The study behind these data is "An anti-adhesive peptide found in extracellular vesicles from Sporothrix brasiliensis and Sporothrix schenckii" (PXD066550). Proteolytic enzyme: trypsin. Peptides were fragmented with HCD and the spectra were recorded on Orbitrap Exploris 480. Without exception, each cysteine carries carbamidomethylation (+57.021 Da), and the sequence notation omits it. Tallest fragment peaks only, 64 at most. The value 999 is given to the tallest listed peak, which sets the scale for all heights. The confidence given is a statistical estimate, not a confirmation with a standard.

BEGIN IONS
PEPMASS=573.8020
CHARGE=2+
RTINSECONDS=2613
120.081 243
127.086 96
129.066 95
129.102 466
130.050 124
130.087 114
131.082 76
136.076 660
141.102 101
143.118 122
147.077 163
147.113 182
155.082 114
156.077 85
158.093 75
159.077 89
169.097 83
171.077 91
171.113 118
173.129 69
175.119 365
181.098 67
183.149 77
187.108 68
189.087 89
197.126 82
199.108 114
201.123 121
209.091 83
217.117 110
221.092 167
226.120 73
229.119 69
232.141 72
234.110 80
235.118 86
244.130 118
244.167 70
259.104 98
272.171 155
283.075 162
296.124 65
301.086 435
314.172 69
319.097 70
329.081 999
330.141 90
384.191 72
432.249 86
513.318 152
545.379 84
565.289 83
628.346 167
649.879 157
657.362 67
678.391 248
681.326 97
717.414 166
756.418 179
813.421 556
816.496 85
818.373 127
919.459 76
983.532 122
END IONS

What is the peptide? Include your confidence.
YGIGQDIQPR
Confidence: 99%

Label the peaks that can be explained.
136.076: immonium Y; 813.421: y7; 175.119: y1; 628.346: y5; 221.092: b2; 272.171: y2; 513.318: y4; 983.532: y9; 565.289: parent-NH3++; 158.093: y1-NH3